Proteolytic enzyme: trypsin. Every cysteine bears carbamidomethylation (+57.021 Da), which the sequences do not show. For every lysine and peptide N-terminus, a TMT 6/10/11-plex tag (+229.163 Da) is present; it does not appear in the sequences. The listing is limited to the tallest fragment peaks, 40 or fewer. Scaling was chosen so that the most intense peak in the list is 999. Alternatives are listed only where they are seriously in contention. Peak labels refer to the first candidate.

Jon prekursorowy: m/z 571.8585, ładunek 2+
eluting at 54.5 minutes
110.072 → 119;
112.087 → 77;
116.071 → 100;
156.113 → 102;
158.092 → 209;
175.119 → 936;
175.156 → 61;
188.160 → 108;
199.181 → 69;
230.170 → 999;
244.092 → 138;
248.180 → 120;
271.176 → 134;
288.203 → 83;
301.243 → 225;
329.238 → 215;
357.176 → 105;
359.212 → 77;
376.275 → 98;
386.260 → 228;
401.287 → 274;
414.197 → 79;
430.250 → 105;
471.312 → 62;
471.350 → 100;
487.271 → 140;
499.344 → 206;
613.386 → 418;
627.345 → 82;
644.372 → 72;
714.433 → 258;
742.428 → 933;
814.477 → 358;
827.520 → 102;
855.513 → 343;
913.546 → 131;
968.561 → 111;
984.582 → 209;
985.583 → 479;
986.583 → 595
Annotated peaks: y1 at 175.119, y2 at 288.203, y3 at 401.287, y5 at 644.372, y7 at 814.477, b1 at 329.238, b2 at 386.260, b3 at 499.344, b4 at 613.386, b5 at 742.428, b6 at 855.513, y1-NH3 at 158.092, y2-NH3 at 271.176, y5-NH3 at 627.345, a1 at 301.243, a3 at 471.350, a5 at 714.433, a6 at 827.520, int(NE) at 244.092, int(INE) at 357.176, int(GINE) at 414.197, immonium R-NH3 at 112.087, intact tag at 230.170
Peptide candidates:
* VGINELLR, probability 0.99
PTMs: only the fixed ones | Elemental formula: C48[13C]4H92N13[15N]O14 | Monoisotopic mass: 1141.7022 Da | Precursor error: +0.2 ppm | Backbone bonds with an ion: 7 of 7 | Measured neutral mass: 1141.702 Da